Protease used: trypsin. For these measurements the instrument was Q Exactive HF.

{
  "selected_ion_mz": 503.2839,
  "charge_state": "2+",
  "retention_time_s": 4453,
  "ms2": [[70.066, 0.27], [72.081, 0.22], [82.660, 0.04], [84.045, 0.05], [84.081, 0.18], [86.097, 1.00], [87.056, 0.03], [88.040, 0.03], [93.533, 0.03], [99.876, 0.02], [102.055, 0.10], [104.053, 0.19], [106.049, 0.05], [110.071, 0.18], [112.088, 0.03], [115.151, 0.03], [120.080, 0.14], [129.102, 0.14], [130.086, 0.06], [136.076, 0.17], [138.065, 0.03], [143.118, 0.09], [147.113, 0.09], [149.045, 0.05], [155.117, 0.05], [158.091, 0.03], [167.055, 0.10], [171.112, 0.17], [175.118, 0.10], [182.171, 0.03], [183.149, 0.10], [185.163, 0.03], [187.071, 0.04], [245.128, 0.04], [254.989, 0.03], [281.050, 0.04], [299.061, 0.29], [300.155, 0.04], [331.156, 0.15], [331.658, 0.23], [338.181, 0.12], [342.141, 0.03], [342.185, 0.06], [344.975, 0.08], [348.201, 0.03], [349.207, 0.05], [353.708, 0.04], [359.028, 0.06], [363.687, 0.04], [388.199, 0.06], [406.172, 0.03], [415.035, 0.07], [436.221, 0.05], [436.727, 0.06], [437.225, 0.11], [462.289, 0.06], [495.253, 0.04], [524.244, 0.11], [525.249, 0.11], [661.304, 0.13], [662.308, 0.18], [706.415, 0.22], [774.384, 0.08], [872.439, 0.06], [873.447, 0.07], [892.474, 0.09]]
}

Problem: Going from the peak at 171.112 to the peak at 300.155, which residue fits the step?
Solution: The separation is 129.043, consistent with glutamate (E) at residue mass 129.043.

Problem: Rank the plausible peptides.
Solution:
1. IGEPFLTTK: 0.99

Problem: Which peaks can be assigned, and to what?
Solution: 147.113 is y1, 349.207 is y3, 462.289 is y4, 706.415 is y6, 353.708 is y6++, 892.474 is y8, 171.112 is b2, 300.155 is b3, 129.102 is y1-H2O, 130.086 is y1-NH3, 143.118 is a2, 70.066 is immonium P, 84.045 is immonium E-H2O, 84.081 is immonium K-NH3, 86.097 is immonium L/I, 102.055 is immonium E, 120.080 is immonium F